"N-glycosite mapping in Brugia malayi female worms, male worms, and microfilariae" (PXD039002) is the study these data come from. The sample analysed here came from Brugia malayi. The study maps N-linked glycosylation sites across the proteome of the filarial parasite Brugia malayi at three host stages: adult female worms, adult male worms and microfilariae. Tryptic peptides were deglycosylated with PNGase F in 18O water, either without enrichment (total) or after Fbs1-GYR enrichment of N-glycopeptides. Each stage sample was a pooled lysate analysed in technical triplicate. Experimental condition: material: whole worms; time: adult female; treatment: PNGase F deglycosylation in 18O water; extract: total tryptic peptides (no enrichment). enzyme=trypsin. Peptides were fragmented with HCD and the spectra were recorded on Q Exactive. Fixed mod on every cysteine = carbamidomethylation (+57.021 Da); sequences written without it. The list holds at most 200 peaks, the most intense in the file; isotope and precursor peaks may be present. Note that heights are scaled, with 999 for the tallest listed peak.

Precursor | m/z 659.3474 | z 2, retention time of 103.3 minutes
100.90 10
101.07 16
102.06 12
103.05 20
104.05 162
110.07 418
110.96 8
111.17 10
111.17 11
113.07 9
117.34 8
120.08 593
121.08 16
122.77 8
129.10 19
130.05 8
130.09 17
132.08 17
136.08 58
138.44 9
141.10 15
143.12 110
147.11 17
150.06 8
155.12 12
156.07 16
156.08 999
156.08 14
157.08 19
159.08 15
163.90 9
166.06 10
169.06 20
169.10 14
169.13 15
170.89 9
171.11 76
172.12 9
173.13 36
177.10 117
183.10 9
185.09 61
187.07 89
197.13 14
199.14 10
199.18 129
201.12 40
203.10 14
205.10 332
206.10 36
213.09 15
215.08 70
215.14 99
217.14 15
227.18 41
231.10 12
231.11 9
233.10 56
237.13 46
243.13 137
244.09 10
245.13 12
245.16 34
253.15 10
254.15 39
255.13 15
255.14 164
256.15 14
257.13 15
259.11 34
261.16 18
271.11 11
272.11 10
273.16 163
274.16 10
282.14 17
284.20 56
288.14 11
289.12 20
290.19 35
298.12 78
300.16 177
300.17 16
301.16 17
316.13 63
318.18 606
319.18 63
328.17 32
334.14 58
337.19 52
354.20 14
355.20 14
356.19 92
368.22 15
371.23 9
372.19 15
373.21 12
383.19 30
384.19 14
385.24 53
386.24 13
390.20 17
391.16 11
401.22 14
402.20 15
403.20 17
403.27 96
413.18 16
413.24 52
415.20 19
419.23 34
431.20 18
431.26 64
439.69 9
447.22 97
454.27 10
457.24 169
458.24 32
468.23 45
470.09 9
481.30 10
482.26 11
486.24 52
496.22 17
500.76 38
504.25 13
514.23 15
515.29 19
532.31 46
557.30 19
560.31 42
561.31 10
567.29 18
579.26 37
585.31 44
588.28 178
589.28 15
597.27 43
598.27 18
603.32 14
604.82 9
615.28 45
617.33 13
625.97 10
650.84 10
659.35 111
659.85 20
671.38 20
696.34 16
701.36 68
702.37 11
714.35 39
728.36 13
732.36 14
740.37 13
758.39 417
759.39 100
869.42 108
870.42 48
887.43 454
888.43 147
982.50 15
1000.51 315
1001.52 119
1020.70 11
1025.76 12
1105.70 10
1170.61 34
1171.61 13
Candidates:
* FGIIEGLMTTVH (0.99)
Mods: none; Matched intensity: 81%; Cleavage: one end was not made by the enzyme; Order not shown by the fragments: none
Fragment matches:
| m/z | ion |
|---|---|
| 102.06 | imm E |
| 104.05 | imm M |
| 110.07 | imm H |
| 120.08 | imm F |
| 121.08 | imm F 13C |
| 143.12 | internal GI-28 |
| 156.08 | y1 |
| 157.08 | y1 13C |
| 159.08 | internal EG-28 |
| 169.06 | internal EG-18 |
| 171.11 | internal GI |
| 172.12 | internal GI 13C |
| 173.13 | internal TV-28 |
| 177.10 | a2 |
| 185.09 | internal TT-18 |
| 187.07 | internal EG |
| 199.18 | internal II-28 |
| 201.12 | internal TV |
| 203.10 | internal TT |
| 205.10 | b2 |
| 206.10 | b2 13C |
| 215.08 | internal MT-18 |
| 215.14 | internal IE-28 |
| 217.14 | internal LM-28 |
| 227.18 | internal II |
| 233.10 | internal MT |
| 237.13 | y2-18 |
| 243.13 | internal IE |
| 245.13 | internal LM |
| 255.14 | y2 |
| 256.15 | y2 13C |
| 282.14 | internal IEG-18 |
| 284.20 | internal GII |
| 290.19 | a3 |
| 300.16 | internal IEG |
| 300.17 | b3-18 |
| 301.16 | internal IEG 13C |
| 316.13 | internal MTT-18 |
| 318.18 | b3 |
| 319.18 | b3 13C |
| 334.14 | internal MTT |
| 356.19 | y3 |
| 403.20 | internal GLMT |
| 403.27 | a4 |
| 413.24 | internal GIIE |
| 431.20 | internal EGLM |
| 431.26 | b4 |
| 447.22 | internal LMTT |
| 457.24 | y4 |
| 458.24 | y4 13C |
| 500.76 | y9^2 |
| 532.31 | a5 |
| 557.30 | y10^2 |
| 560.31 | b5 |
| 561.31 | b5 13C |
| 588.28 | y5 |
| 589.28 | y5 13C |
| 617.33 | b6 |
| 659.35 | prec^2 |
| 659.85 | prec^2 13C |
| 701.36 | y6 |
| 702.37 | y6 13C |
| 740.37 | y7-18 |
| 758.39 | y7 |
| 759.39 | y7 13C |
| 869.42 | y8-18 |
| 870.42 | y8-18 13C |
| 887.43 | y8 |
| 888.43 | y8 13C |
| 982.50 | y9-18 |
| 1000.51 | y9 |
| 1001.52 | y9 13C |
| 1170.61 | y11 |
| 1171.61 | y11 13C |